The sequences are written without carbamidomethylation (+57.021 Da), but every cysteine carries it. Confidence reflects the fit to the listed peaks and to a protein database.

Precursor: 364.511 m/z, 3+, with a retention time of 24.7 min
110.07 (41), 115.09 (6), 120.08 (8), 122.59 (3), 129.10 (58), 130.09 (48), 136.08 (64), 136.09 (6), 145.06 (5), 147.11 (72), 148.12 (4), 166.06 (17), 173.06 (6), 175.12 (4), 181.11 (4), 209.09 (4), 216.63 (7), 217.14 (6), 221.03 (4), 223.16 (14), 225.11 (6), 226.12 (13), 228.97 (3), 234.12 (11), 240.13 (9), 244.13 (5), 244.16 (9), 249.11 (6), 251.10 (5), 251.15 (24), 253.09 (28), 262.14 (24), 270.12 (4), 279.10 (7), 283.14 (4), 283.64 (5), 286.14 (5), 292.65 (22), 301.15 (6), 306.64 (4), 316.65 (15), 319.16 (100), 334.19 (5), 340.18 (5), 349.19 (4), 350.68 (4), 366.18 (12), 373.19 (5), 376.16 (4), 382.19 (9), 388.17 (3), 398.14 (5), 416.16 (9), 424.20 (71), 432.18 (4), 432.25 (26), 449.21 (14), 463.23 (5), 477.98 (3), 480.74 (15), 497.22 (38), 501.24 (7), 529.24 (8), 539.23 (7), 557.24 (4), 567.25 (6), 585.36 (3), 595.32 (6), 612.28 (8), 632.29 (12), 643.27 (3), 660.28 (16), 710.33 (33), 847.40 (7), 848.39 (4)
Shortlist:
1. MLHDYIGDK (prob. 99%)
Modified residues: none
Formula: C48H74N12O15S
Calculated monoisotopic mass: 1090.5117 Da
Bonds covered: 8 of 8
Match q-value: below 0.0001
Precursor neutral mass: 1090.511 Da
Residues the ladder does not order: none
Peak labels: imm H at 110.07, y1-18 at 129.10, y1-17 at 130.09, imm Y at 136.08, int. GD-28 at 145.06, y1 at 147.11, y1 iso1 at 148.12, int. GD at 173.06, y4^2+ at 216.63, a2 at 217.14, int. LH-28 at 223.16, y2-18 at 244.13, b4^2+ at 249.11, int. DY-28 at 251.10, int. LH at 251.15, int. HD at 253.09, y2 at 262.14, int. DY at 279.10, int. IGD at 286.14, y3-18 at 301.15, y3 at 319.16, int. LHD at 366.18, b3 at 382.19, int. HDY at 416.16, y7^2+ at 424.20, y4 at 432.25, y8^2+ at 480.74, b4 at 497.22, int. LHDY at 529.24, a5 at 632.29, b5 at 660.28, y6 at 710.33, y7 at 847.40

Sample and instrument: Species in the dataset: Homo sapiens and Mus musculus. The study asks what sacsin, the protein lost in the neurodegenerative ataxia ARSACS, does in neurons. Endogenous sacsin was immunoprecipitated from SH-SY5Y cells differentiated into neurons, with SACS knockout cells as the negative control, to find its interactors. Label-free proteomics compared cerebella of 5-month-old Sacs knockout and wild-type mice (3 each, each injected twice). Recorded for this sample: strain: C57BL/6; material: cerebellum; genotype: wild type; extract: whole tissue lysate (8 M urea); method: Orbitrap Exploris 480. Protease: trypsin. Fragmented by HCD.